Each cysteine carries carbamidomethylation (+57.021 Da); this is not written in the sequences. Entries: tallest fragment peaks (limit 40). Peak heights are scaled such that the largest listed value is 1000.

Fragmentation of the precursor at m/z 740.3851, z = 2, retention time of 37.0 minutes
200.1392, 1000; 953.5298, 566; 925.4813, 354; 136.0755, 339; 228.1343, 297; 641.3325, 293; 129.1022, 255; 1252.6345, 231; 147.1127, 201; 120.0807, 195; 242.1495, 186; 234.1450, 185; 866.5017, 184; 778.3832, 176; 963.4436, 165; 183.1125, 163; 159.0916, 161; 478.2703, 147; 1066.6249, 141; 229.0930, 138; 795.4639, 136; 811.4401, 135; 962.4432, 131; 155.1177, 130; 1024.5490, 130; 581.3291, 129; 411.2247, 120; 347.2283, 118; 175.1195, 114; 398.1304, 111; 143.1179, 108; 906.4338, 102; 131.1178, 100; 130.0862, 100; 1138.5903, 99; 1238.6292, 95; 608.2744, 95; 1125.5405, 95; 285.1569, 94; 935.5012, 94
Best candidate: NINNVNAVYMLSK
Confidence in the match: 0.99
Mods: none
Calculated mass: 1478.7551 Da
Matched intensity: 54%
Neutral mass: 1478.756 Da
Order not shown by the fragments: N1-I2, A7-V8
Ions assigned:
129.1022	y1-18
130.0862	y1-17
136.0755	immonium Y
147.1127	y1
200.1392	a2
228.1343	b2
229.0930	NN internal
234.1450	y2
285.1569	VNA internal
347.2283	y3
478.2703	y4
641.3325	y5
811.4401	y7
925.4813	y8
1024.5490	y9
1138.5903	y10
1252.6345	y11

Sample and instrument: The enzyme used for digestion was trypsin. The mass spectrometer used was Q Exactive HF, with HCD as the fragmentation method.